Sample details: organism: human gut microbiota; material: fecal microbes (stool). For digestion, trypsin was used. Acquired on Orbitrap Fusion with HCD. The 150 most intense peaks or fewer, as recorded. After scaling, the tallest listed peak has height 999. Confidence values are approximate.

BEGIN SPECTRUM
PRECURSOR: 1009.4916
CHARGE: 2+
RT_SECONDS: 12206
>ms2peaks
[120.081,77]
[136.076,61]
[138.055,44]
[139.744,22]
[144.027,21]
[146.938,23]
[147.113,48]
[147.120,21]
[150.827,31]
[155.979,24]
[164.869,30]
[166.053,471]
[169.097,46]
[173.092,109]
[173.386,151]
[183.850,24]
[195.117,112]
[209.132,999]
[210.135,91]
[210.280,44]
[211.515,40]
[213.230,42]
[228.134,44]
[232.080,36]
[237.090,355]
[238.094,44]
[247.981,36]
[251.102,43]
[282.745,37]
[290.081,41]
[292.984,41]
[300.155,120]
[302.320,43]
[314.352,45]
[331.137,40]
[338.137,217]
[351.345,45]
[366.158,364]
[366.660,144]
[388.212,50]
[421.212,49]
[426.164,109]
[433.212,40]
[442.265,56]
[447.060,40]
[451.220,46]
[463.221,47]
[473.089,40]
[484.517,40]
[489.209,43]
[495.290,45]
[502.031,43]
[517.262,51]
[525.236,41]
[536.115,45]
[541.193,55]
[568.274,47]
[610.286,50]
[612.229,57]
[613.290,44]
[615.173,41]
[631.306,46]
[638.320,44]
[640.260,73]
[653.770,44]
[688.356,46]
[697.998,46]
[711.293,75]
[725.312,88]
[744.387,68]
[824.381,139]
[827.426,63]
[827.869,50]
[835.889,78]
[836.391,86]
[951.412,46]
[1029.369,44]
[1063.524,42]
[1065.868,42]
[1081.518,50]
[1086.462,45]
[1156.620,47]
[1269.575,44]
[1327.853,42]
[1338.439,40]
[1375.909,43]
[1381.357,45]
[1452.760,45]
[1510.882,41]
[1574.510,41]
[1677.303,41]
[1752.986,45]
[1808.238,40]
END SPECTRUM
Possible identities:
1. LADYFDVIGGTSTGGLLTAM(+15.99), 0.99
Modified residues: oxidation on M20
Formula: C89H140N20O31S
Share of listed intensity explained: 31%
Measured neutral mass: 2016.969 Da
Peptide ends: one end was not made by the enzyme
Labelled peaks: 166.053 y_1 +M(+15.99), 237.090 y_2 +A, 338.137 y_3 +T, 451.220 y_4 +L, 1081.518 y_12, 300.155 b_3 +LAD, 463.221 b_4 +Y, 610.286 b_5 +F, 725.312 b_6 +D, 824.381 b_7 +V, 173.092 y_2-CH4SO, 433.212 y_4-H2O, 228.134 internal IGG, 426.164 internal DYF, 525.236 internal YFDV, 541.193 internal DYFD, 120.081 imm(F), 136.076 imm(Y), 238.094 y_2 iso1